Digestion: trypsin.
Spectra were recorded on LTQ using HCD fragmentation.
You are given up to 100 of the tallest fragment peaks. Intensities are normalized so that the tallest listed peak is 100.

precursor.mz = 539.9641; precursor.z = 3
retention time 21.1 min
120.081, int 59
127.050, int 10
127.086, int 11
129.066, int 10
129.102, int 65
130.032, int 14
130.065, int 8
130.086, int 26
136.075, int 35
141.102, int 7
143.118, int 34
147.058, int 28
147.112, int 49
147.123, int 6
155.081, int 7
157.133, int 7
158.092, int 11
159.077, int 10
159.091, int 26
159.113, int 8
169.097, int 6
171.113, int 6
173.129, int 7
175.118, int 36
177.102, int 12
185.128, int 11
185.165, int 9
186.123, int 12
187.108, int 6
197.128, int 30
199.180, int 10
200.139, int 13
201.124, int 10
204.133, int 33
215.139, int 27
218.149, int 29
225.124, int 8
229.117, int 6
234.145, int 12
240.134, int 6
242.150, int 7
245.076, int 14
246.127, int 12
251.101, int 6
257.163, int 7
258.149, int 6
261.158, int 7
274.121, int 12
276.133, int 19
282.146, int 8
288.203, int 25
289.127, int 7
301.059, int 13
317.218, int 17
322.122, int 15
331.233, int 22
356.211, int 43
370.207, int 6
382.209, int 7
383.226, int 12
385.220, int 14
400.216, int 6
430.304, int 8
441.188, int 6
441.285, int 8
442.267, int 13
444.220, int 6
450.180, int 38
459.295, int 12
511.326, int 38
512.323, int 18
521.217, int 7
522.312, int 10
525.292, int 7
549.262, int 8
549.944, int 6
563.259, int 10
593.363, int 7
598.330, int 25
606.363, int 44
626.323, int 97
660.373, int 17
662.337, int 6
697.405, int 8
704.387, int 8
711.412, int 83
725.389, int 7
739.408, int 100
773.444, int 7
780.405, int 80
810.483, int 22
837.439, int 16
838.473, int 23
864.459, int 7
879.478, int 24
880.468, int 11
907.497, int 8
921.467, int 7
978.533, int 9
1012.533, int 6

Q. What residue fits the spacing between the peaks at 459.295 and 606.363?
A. A residue mass of 147.068, that of phenylalanine (F), matches the observed gap of 147.068.

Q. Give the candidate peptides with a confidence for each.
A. IDRPSGIVC[Propionamide]FQIAK (0.90)

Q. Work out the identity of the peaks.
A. immonium F 120.081 | y1-H2O+ 129.102 | y1-NH3+ 130.086 | y1+ 147.112 | y2-H2O+ 200.139 | a2+ 201.124 | y2+ 218.149 | b2+ 229.117 | y3+ 331.233 | b7++ 370.207 | b3+ 385.220 | y4-NH3+ 442.267 | int. C[Propionamide]FQ 450.180 | y4+ 459.295 | y9++ 525.292 | int. C[Propionamide]FQI 563.259 | a6+ 598.330 | y5+ 606.363 | b6+ 626.323 | a7+ 711.412 | b7+ 739.408 | y6+ 780.405 | a8+ 810.483 | b8+ 838.473 | y7+ 879.478